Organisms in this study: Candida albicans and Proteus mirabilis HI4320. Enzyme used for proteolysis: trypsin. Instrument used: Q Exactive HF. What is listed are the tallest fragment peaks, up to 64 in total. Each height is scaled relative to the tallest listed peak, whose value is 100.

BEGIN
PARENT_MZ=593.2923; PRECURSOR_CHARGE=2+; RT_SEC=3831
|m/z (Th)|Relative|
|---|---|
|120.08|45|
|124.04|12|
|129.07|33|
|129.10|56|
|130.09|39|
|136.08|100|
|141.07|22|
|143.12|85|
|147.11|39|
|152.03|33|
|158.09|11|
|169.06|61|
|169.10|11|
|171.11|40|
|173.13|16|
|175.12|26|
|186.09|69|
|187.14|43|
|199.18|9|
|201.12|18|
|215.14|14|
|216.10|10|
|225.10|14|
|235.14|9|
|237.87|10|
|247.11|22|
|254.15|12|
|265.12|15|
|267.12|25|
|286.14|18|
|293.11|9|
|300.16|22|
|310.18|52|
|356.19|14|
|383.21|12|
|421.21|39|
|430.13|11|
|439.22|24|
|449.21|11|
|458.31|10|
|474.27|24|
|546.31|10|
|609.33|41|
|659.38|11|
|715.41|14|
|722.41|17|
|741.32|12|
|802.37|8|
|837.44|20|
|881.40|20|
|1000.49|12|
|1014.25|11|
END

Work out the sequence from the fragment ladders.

With m/z 593.2923 and charge 2+, the precursor has a neutral mass of 1184.570 Da.

Start at 19.018 (water plus a proton) and follow the y series from the C-terminus:
y1 147.11: +128.09 = K
y2 310.18: +163.07 = Y
y3 439.22: +129.04 = E
y5 609.33: +170.11 = a gap that could be A + V, or G + L/I
y6 722.41: +113.08 = L/I
y7 837.44: +115.03 = D
y8 1000.49: +163.05 = Y
The whole peptide (MH+) lies 185.09 above the last y ion, matching a gap that could be A + N, or G + Q

Combined: {185.09}YDL{170.11}EYK. These steps give only the mass of each gap. Leu and Ile weigh the same, so both are written L.

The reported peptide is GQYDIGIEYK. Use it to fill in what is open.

185.09: GQ, 185.080 by calculation
170.11: GI, 170.106 by calculation
Peptide mass: 1184.571 Da (calculated).

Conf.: 0.99
Explained peaks: 129.10 y1-H2O, 130.09 y1-NH3, 136.08 immonium Y, 147.11 y1, 158.09 a2, 169.06 b2-NH3, 186.09 b2, 286.14 DIG internal, 300.16 GIE internal, 310.18 y2, 421.21 y3-H2O, 439.22 y3, 449.21 YDIG internal, 609.33 y5, 722.41 y6, 837.44 y7, 1000.49 y8